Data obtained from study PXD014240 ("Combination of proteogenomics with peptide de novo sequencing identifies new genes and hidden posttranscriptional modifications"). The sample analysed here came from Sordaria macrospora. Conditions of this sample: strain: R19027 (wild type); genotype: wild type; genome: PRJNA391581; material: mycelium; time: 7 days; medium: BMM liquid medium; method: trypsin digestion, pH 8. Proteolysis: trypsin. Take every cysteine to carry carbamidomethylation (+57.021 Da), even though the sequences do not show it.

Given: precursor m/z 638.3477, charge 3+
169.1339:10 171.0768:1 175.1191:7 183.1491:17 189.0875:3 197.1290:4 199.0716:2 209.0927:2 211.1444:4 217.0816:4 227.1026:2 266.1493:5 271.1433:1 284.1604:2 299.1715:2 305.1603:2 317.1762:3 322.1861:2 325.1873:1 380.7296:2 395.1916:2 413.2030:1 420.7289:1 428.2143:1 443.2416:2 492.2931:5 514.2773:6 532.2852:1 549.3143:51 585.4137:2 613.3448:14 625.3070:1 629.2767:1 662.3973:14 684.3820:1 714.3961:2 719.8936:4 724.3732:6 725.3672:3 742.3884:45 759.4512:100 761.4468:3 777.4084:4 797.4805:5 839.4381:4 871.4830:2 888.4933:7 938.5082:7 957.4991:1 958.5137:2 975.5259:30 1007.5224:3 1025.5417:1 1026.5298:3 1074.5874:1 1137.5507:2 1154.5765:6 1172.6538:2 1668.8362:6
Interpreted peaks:
175.1191	y1
322.1861	y2
492.2931	y4
549.3143	y5
662.3973	y6
759.4512	y7
888.4933	y8
975.5259	y9
1074.5874	y10
443.2416	b3
514.2773	b4
613.3448	b5
742.3884	b6
839.4381	b7
938.5082	b8
1025.5417	b9
1154.5765	b10
305.1603	y2-NH3
532.2852	y5-NH3
724.3732	b6-H2O
725.3672	b6-NH3
1007.5224	b9-H2O
1137.5507	b10-NH3
714.3961	a6
169.1339	internal-PV-CO
183.1491	internal-PI-CO
189.0875	internal-SE-CO
197.1290	internal-PV
199.0716	internal-SE-H2O
209.0927	internal-EP-H2O
211.1444	internal-PI
217.0816	internal-SE
227.1026	internal-EP
266.1493	internal-PVS-H2O
284.1604	internal-PVS
299.1715	internal-QAV
325.1873	internal-PIGG
413.2030	internal-EPVS
428.2143	internal-QAVE
Assignment: KWQAVEPVSEPIGGIFR (confidence 0.99)
Molecular formula: C89H137N23O24
Theoretical neutral mass: 1912.0207 Da
Matched intensity: 89%
Residues the ladder does not order: K1-Q3, G14-I15